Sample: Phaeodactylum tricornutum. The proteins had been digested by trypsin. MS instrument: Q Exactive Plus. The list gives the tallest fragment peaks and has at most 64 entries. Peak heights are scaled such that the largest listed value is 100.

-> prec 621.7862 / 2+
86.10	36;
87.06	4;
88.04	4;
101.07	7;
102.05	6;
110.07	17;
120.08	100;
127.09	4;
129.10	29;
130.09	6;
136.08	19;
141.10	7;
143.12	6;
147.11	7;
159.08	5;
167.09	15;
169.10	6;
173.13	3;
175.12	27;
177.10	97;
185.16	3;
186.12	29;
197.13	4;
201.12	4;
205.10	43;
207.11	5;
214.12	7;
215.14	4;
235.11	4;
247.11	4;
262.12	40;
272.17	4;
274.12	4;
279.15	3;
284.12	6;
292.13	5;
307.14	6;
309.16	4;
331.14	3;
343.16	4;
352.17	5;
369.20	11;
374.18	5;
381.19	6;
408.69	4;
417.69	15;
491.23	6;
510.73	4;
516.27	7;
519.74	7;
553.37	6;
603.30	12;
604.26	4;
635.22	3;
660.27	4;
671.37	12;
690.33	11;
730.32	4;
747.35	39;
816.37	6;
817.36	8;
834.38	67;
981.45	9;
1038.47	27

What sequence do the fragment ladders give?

The uncharged mass of the precursor at m/z 621.7862 (2+) is 1241.558 Da.

y ions, from the C-terminus, starting at water plus a proton (19.018):
y1 175.12: +156.10 = R
y2 369.20: +194.08 = H(+57.02)
y3 516.27: +147.07 = F
y4 603.30: +87.03 = S
y5 690.33: +87.03 = S
y6 747.35: +57.02 = G
y7 834.38: +87.03 = S
y8 981.45: +147.07 = F
y9 1038.47: +57.02 = G
MH+ exceeds the last y ion by 204.10, corresponding to maybe F + G; order not shown

The b ladder begins at 1.007 (a proton) and is read from the N-terminus:
b2 205.10: +204.09 = maybe F + G; order not shown
b3 262.12: +57.02 = G

These singly charged ions give only part of the sequence: [204.09]GFSGSSFH(+57.02)R.

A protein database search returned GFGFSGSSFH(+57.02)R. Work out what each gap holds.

204.09 = GF (calculated 204.090)
Peptide mass: 1241.558 Da (calculated).

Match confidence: very likely, 90%
Explained peaks:
175.12,y1
369.20,y2
516.27,y3
603.30,y4
690.33,y5
747.35,y6
374.18,y6^2+
834.38,y7
417.69,y7^2+
981.45,y8
491.23,y8^2+
1038.47,y9
519.74,y9^2+
205.10,b2
262.12,b3
352.17,y2-NH3
730.32,y6-NH3
816.37,y7-H2O
817.36,y7-NH3
408.69,y7-H2O^2+
510.73,y9-H2O^2+
177.10,a2
207.11,int FS-CO
235.11,int FS
274.12,int GFS-H2O
292.13,int GFS
110.07,imm. H
120.08,imm. F